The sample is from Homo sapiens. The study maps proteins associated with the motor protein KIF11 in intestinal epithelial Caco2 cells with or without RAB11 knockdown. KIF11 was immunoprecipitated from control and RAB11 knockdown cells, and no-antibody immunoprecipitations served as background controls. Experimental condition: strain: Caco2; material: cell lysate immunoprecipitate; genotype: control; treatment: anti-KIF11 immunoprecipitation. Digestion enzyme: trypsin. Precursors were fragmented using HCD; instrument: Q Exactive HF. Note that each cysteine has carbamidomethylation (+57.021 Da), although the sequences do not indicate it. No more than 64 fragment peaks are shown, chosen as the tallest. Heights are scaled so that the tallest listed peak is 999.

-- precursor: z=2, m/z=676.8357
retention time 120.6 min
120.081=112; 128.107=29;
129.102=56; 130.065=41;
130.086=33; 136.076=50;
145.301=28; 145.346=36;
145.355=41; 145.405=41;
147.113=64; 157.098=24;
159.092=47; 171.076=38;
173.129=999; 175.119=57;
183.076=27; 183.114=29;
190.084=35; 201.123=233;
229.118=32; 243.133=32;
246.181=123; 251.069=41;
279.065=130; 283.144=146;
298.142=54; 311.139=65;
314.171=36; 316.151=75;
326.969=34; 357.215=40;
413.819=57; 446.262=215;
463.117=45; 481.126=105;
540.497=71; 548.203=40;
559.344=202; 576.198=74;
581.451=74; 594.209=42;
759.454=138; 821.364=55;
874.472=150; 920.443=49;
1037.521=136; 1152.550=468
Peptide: SLDM[Dioxidation]DSIIAEVK
Confidence in the match: 85%
Modifications: dioxidation on M4 | Elemental formula: C56H97N13O23S | Precursor mass error: +2.0 ppm | Intensity explained: 67% | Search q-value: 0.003 | From protein: Keratin, type II cytoskeletal 8 (KRT8, P05787) | Position in protein: 253-264 | Species: Homo sapiens | Measured neutral mass: 1351.657 Da
Peaks accounted for: 147.113 = y1, 246.181 = y2, 446.262 = y4, 559.344 = y5, 1037.521 = y9, 1152.550 = y10, 201.123 = b2, 316.151 = b3, 594.209 = b5, 129.102 = y1-H2O, 130.086 = y1-NH3, 357.215 = y3-H2O, 183.114 = b2-H2O, 298.142 = b3-H2O, 576.198 = b5-H2O, 173.129 = a2, 229.118 = internal-LD, 251.069 = internal-DM[Dioxidation]-CO, 279.065 = internal-DM[Dioxidation], 314.171 = internal-IAE, 481.126 = internal-DM[Dioxidation]DS